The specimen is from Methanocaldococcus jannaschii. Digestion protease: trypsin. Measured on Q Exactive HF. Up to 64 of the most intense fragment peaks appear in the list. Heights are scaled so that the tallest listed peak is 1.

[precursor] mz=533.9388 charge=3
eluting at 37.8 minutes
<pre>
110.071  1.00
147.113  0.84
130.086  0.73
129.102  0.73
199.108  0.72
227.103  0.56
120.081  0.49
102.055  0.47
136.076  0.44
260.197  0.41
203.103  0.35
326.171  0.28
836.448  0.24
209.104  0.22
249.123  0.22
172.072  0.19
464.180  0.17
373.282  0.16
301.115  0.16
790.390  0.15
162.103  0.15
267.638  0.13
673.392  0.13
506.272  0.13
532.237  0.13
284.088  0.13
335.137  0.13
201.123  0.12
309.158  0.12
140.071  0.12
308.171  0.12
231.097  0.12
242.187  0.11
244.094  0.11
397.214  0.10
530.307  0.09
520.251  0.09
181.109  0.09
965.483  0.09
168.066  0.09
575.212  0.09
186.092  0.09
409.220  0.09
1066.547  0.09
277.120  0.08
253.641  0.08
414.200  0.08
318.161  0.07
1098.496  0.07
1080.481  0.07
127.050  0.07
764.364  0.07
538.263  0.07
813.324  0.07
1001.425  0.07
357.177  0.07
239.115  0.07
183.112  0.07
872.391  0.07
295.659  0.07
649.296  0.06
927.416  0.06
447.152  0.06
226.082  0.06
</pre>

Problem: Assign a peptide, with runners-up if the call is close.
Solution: PEVAHTEYGNEILK
Est. probability: 99%

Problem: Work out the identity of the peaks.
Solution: 147.11 y1 | 260.20 y2 | 373.28 y3 | 673.39 y6 | 836.45 y7 | 965.48 y8 | 1066.55 y9 | 227.10 b2 | 326.17 b3 | 397.21 b4 | 267.64 b5^2 | 318.16 b6^2 | 764.36 b7 | 927.42 b8 | 1098.50 b10 | 129.10 y1-H2O | 130.09 y1-NH3 | 242.19 y2-H2O | 309.16 b6-H2O^2 | 1080.48 b10-H2O | 199.11 a2 | 172.07 internal-GN | 181.11 internal-AH-CO | 203.10 internal-TE-CO | 209.10 internal-AH | 226.08 internal-NE-H2O | 231.10 internal-TE | 239.12 internal-HT | 244.09 internal-NE | 301.12 internal-GNE | 308.17 internal-VAH | 335.14 internal-YGN | 357.18 internal-NEI | 409.22 internal-VAHT | 414.20 internal-GNEI | 464.18 internal-EYGN | 102.06 Imm-E | 110.07 Imm-H | 136.08 Imm-Y

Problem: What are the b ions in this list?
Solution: b2, b3, b4, b5, b6, b7, b8 and b10.

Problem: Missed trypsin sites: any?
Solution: None.

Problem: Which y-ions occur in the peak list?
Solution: y1, y2, y3, y6, y7, y8 and y9.